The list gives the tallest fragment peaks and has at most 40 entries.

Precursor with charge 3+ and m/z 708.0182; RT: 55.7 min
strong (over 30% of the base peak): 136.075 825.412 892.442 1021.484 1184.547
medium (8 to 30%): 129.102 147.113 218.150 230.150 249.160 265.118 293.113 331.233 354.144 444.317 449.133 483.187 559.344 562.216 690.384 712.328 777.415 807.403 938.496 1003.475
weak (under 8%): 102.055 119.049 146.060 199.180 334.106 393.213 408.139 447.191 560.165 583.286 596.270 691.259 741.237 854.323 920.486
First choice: TKYW(+3.99)ELIYEDSMDLIAK
Assignment confidence: 90%
Could also be: nothing close
Mods: oxidation to kynurenine on W4; Elemental formula: C97H148N20O31S; Precursor mass error: -0.6 ppm; Taxon: Homo sapiens; Order not shown by the fragments: T1-K2
Ion assignments: 102.055 -> immonium E; 129.102 -> y1-H2O+; 136.075 -> immonium Y; 147.113 -> y1+; 218.150 -> y2+; 230.150 -> b2+; 265.118 -> internal YE-CO; 293.113 -> internal YE; 331.233 -> y3+; 334.106 -> internal DSM; 354.144 -> internal YW(+3.99); 393.213 -> b3+; 408.139 -> internal YED; 444.317 -> y4+; 447.191 -> internal SMDL; 449.133 -> internal DSMD; 483.187 -> internal YW(+3.99)E; 559.344 -> y5+; 583.286 -> b4+; 596.270 -> internal YW(+3.99)EL; 690.384 -> y6+; 712.328 -> b5+; 777.415 -> y7+; 807.403 -> b6-H2O+; 825.412 -> b6+; 892.442 -> y8+; 920.486 -> b7-H2O+; 938.496 -> b7+; 1003.475 -> y9-H2O+; 1021.484 -> y9+; 1184.547 -> y10+

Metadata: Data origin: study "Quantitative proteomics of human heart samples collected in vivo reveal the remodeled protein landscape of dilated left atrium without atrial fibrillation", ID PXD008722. Sampled organism(s): Homo sapiens. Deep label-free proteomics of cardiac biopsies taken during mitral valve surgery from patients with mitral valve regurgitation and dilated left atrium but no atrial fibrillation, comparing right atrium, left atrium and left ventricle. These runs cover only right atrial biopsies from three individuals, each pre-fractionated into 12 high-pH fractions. Recorded for this sample: material: right atrium biopsy; clinical group: mitral valve regurgitation; fraction: 2. Proteolytic enzyme: trypsin. How were the spectra acquired? On Q Exactive, using HCD.